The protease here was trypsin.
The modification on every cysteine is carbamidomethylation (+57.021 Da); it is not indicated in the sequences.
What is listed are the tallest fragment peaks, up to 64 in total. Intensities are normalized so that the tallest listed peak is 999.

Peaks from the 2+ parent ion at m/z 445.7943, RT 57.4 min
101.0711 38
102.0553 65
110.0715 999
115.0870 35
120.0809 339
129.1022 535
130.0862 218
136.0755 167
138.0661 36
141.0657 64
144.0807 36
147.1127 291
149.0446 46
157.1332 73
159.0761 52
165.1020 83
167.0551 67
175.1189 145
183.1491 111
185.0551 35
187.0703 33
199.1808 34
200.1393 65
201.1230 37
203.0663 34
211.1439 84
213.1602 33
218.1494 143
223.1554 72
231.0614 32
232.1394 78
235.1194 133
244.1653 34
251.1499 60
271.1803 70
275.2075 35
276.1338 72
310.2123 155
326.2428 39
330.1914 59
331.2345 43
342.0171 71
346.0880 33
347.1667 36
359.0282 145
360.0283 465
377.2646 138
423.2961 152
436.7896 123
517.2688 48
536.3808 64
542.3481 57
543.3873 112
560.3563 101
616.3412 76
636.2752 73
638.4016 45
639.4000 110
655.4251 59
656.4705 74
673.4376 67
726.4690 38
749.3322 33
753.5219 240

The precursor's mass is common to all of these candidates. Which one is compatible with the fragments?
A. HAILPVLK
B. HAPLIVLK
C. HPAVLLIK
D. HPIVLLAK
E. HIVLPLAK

Answer: D
Number of matched b and y ions: 3 for A, 3 for B, 5 for C, 10 for D and 8 for E.

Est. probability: 99%
Annotated peaks: 147.1127 y1, 218.1494 y2, 331.2345 y3, 543.3873 y5, 656.4705 y6, 753.5219 y7, 377.2646 y7(2+), 235.1194 b2, 560.3563 b5, 673.4376 b6, 129.1022 y1-18, 130.0862 y1-17, 200.1393 y2-18, 201.1230 y2-17, 330.1914 b3-18, 542.3481 b5-18, 655.4251 b6-18, 726.4690 b7-18, 436.7896 parent-18(2+), 183.1491 int PI-28, 211.1439 int PI, 213.1602 int IV, 310.2123 int PIV, 326.2428 int IVL, 423.2961 int PIVL, 536.3808 int PIVLL, 110.0715 imm(H)